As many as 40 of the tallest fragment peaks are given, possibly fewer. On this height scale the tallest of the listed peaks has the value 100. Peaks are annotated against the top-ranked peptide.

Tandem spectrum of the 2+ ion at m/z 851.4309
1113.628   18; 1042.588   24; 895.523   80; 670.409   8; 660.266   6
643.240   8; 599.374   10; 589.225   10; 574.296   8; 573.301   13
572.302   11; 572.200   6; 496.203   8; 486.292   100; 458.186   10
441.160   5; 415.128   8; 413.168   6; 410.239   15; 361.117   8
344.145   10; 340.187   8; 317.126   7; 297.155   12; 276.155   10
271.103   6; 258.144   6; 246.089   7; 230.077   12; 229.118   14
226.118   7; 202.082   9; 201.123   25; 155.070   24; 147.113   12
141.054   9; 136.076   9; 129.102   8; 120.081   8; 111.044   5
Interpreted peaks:
486.292	y4
895.523	y8
201.123	a2
1042.588	y9
1113.628	y10
410.239	int(PQAL)
229.118	b2
230.077	int(DN)
297.155	int(PQA)
147.113	y1
276.155	y2
458.186	b4
599.374	y5
344.145	b3
589.225	b5
202.082	int(DN-CO)
129.102	y1-H2O
120.081	F immonium
643.240	b6-NH3
361.117	int(DNM)
340.187	int(PLE)
670.409	y6
246.089	int(NM)
226.118	int(PQ)
317.126	int(NMA)
660.266	b6
572.200	b5-NH3
258.144	y2-H2O
441.160	b4-NH3
Sequences that fit:
* DLDNMAFPQALPLEK: 99%
Modified residues: none
Molecular formula: C76H120N18O24S
Calculated monoisotopic mass: 1700.8444 Da
Mass error: +1.7 ppm
Backbone bonds with an ion: 11 of 14
Species: Homo sapiens

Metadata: Origin (species): Homo sapiens. Recorded for this sample: material: ejaculated spermatozoa. Enzymatic digestion was performed using trypsin. The fragmentation method was HCD.